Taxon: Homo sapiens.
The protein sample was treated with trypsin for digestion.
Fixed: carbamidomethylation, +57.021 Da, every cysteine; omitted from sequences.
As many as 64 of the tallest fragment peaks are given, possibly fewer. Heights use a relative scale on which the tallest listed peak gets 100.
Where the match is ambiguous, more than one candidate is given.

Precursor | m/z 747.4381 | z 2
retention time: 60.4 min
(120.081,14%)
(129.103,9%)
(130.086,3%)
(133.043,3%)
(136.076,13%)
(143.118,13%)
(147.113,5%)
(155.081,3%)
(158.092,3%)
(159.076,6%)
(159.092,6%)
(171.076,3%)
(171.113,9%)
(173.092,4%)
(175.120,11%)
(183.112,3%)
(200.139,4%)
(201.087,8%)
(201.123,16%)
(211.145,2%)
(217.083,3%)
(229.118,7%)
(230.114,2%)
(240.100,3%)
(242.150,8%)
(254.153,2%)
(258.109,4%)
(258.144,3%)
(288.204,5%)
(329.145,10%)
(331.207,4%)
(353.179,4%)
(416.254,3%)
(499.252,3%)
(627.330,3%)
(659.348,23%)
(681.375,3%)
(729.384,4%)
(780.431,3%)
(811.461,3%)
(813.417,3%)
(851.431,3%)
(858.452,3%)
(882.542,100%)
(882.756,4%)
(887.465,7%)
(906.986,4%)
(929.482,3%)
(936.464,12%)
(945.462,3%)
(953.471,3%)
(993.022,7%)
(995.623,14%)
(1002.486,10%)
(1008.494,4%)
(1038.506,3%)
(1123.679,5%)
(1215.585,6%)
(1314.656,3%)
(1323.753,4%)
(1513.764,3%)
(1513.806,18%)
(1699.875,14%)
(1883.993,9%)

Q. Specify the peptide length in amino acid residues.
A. 14 amino acid residues.

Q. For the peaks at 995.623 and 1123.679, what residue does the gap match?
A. The two peaks differ by 128.056; this matches glutamine (Q), residue mass 128.059.

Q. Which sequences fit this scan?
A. AVAEQIPLLVQ(deam)GVR (confidence 0.95)

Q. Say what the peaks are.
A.
m/z 175.12: y1
m/z 331.21: y3
m/z 882.54: y8
m/z 995.62: y9
m/z 1123.68: y10
m/z 1323.75: y12
m/z 171.11: b2
m/z 242.15: b3
m/z 499.25: b5
m/z 158.09: y1-17
m/z 353.18: b4-18
m/z 143.12: a2
m/z 329.15: int. AEQ

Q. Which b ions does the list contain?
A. b2, b3 and b5.

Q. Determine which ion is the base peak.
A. The signal at m/z 882.542 is annotated y8: the last 8 residues (PLLVQGVR), charge 1+.